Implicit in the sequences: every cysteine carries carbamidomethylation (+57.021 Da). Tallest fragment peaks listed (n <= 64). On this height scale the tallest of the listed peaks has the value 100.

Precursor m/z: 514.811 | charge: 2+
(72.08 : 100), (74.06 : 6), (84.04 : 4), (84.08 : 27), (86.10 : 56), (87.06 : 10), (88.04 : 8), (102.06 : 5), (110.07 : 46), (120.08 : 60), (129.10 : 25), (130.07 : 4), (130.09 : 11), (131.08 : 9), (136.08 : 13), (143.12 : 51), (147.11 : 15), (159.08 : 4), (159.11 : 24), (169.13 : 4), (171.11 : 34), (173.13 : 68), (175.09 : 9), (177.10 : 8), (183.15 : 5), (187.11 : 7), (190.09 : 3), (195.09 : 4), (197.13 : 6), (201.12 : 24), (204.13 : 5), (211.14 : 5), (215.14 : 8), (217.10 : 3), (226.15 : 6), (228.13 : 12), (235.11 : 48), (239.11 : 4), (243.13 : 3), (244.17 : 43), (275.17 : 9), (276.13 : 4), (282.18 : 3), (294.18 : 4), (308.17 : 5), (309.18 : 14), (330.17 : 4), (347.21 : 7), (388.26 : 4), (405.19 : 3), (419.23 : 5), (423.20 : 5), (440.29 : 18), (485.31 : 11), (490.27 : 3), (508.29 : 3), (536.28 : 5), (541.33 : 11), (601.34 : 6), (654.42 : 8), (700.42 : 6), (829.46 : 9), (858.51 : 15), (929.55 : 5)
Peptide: VAGFITPVPK (0.99)
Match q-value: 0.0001
Organism: Helicobacter pylori
Order not shown by the fragments: P7-V8
Annotated peaks: imm V at 72.08; imm T at 74.06; imm K-NH3 at 84.08; imm L/I at 86.10; imm F at 120.08; y1-H2O+ at 129.10; y1-NH3+ at 130.09; a2+ at 143.12; y1+ at 147.11; internal PV-CO at 169.13; b2+ at 171.11; internal PV at 197.13; internal IT at 215.14; y2-H2O+ at 226.15; b3+ at 228.13; y2+ at 244.17; internal AGF at 276.13; internal GFIT at 419.23; y4+ at 440.29; y5+ at 541.33; y6+ at 654.42; y8+ at 858.51; y9+ at 929.55
Looks chimeric with: SLEVGHIFK [z=2] - b2+ at 201.12; y2+ at 294.18; b3+ at 330.17; y5+ at 601.34; y6+ at 700.42; y7+ at 829.46

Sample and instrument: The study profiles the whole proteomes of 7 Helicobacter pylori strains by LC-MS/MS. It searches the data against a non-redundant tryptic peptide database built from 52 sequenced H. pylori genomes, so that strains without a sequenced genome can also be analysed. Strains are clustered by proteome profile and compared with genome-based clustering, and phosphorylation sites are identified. Sample details: organism: Helicobacter pylori. The sample was digested using trypsin.